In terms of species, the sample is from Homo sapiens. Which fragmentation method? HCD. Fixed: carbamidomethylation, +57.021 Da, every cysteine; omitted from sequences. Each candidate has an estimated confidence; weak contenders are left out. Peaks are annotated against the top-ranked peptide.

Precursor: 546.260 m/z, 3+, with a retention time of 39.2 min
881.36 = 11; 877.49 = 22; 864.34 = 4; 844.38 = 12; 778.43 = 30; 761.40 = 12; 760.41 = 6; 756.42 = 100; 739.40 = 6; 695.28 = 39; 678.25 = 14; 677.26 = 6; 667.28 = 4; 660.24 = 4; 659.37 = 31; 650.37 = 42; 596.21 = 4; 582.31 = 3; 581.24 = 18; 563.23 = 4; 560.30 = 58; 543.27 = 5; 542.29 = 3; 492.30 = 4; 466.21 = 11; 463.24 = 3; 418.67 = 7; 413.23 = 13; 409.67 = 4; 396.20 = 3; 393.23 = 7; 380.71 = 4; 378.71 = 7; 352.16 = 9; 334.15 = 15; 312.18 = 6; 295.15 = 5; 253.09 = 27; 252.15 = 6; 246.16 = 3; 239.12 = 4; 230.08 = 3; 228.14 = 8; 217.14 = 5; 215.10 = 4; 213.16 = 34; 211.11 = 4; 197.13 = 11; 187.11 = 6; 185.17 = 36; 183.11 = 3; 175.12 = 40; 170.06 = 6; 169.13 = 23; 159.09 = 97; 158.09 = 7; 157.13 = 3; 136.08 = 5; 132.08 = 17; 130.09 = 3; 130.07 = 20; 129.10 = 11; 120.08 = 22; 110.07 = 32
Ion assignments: 175.12: y1 +R | 312.18: y2 +H | 413.23: y3 +T | 560.30: y4 +F | 659.37: y5 +V | 756.42: y6 +P | 378.71: y6++ | 253.09: b2 +HD | 352.16: b3 +V | 466.21: b4 +N | 581.24: b5 +D | 695.28: b6 +N | 881.36: b7 +W | 158.09: y1-NH3 | 295.15: y2-NH3 | 396.20: y3-NH3 | 542.29: y4-H2O | 543.27: y4-NH3 | 463.24: y7-NH3++ | 334.15: b3-H2O | 563.23: b5-H2O | 677.26: b6-H2O | 678.25: b6-NH3 | 864.34: b7-NH3 | 667.28: a6 | 169.13: internal PV-CO | 187.11: internal DV-CO | 197.13: internal PV | 215.10: internal DV | 230.08: internal ND | 239.12: internal TH | 582.31: internal PVFTH | 110.07: imm. H | 120.08: imm. F | 159.09: imm. W
ID: HDVNDNWPVFTHR, 0.99
PTMs: none
Calculated mass: 1635.7542 Da
Intensity explained: 67%
Cleavages seen: 11 of 12
Protein match: Cadherin-5 (CDH5, P33151)
Protein positions: 142-154
Taxon: Homo sapiens
Measured neutral mass: 1635.758 Da
Residues whose order the peaks leave open: H1-D2